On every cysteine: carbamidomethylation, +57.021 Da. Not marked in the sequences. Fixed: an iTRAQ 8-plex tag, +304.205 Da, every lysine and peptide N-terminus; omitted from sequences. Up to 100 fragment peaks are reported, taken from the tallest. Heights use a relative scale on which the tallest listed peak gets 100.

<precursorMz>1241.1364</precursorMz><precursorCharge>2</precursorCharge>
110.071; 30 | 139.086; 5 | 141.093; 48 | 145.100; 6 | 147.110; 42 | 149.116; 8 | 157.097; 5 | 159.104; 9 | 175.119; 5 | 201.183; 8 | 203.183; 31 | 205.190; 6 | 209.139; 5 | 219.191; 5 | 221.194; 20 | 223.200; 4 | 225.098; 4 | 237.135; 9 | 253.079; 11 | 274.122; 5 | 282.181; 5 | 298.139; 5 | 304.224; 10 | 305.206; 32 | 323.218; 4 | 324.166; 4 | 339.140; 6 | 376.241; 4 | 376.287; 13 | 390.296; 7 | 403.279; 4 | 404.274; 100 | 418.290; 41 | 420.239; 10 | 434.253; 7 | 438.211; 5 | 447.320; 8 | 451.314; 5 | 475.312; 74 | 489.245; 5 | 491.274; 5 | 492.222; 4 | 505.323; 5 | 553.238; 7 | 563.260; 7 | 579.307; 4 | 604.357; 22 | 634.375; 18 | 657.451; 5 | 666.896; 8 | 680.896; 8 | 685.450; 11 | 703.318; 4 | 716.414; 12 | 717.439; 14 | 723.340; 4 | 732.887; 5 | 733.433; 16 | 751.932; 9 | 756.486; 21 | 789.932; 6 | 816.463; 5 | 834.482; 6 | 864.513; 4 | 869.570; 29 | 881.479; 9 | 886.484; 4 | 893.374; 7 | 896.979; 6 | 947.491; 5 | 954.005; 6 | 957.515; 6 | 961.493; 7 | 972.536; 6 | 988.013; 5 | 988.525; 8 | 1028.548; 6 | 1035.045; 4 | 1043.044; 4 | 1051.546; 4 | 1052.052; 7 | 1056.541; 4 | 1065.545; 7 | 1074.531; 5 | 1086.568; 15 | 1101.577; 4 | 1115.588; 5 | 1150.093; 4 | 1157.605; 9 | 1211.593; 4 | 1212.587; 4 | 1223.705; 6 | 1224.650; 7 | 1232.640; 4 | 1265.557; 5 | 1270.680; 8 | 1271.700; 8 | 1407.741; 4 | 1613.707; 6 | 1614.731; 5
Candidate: ISEVTHDAIHGLVDNSHVSF (99%)
Elemental formula: C102[13C]7H169N30[15N]O35
Theoretical neutral mass: 2480.2603 Da
Mass error: -0.8 ppm
Matched intensity: 20%
Cleavages seen: 12 of 19
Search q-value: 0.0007
Protein's organism: Penaeus vannamei
Peptide ends: one end was not made by the enzyme
Order not shown by the fragments: H6-D7, L12-S16, V18-F20
Interpreted peaks:
110.071,imm(H)
390.296,a1
418.290,b1
489.245,y4
505.323,b2
634.375,b3
732.887,b11++
733.433,b4
816.463,b5-H2O
834.482,b5
988.013,b16-H2O++
1056.541,b17-H2O++
1065.545,b17++
1074.531,y10
1086.568,b7
1150.093,b19-NH3++
1157.605,b8
1211.593,y11
1212.587,y11 M+1
1232.640,precursor-NH3++
1270.680,b9
1407.741,b10

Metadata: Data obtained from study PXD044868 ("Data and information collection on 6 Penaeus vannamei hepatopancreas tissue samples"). Source species: Penaeus vannamei. The sample: material: hepatopancreas; treatment: white spot syndrome virus infection; time: 12 h post infection. Peptides were produced with trypsin as the protease. Spectrometer: Q Exactive HF.